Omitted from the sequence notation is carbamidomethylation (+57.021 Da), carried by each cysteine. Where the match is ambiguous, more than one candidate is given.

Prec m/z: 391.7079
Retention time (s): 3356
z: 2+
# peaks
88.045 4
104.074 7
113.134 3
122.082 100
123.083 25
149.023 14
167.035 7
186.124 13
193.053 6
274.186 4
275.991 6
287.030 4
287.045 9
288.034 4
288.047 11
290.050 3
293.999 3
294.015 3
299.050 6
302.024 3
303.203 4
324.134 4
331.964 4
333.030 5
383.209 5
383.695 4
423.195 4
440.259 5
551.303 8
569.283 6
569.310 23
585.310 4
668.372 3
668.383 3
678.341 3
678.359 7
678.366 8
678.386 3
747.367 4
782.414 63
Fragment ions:
m/z 303.20: y3
m/z 440.26: y4
m/z 569.31: y5
m/z 668.37: y6
m/z 551.30: y5-H2O
m/z 186.12: a2
m/z 782.41: prec
Hits:
1. NVEHGVK (prob. 0.70)
Measured neutral mass: 781.401 Da

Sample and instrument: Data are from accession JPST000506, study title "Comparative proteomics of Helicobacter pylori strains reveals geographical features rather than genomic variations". Recorded for this sample: organism: Helicobacter pylori. Protease for the digest: trypsin.